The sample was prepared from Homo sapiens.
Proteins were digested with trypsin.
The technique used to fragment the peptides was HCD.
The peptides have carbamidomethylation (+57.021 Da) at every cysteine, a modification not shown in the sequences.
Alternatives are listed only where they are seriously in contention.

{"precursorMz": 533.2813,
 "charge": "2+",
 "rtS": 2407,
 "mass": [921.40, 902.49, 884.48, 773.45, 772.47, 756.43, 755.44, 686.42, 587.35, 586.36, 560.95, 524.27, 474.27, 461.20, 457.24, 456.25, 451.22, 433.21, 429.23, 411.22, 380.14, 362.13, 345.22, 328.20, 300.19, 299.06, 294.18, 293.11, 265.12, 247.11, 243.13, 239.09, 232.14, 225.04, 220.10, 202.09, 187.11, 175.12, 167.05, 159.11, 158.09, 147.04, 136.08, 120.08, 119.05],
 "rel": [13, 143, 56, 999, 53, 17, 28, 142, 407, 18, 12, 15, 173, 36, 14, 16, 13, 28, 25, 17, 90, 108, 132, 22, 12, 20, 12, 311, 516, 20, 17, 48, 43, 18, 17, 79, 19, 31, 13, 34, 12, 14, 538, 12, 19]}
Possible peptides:
#1 YESVLQ(+0.98)LGR	near certain, 99%
Modified residues: deamidation on Q6
Precursor error: -2.0 ppm
Intensity explained: 91%
From protein: Arfaptin-2 (ARFIP2, P53365)
Location: 140-148
Neutral mass: 1064.548 Da
Order not fixed by the main ion series: none
Labelled peaks:
- 136.08: Y immonium
- 158.09: y1-NH3
- 159.11: SV-CO internal
- 175.12: y1
- 187.11: SV internal
- 232.14: y2
- 243.13: LQ(+0.98) internal
- 265.12: a2
- 293.11: b2
- 294.18: y5++
- 300.19: SVL internal
- 328.20: y3-NH3
- 345.22: y3
- 362.13: b3-H2O
- 380.14: b3
- 429.23: ESVL internal
- 456.25: y4-H2O
- 457.24: y4-NH3
- 461.20: b4-H2O
- 474.27: y4
- 524.27: precursor-H2O++
- 587.35: y5
- 686.42: y6
- 755.44: y7-H2O
- 756.43: y7-NH3
- 773.45: y7
- 884.48: y8-H2O
- 902.49: y8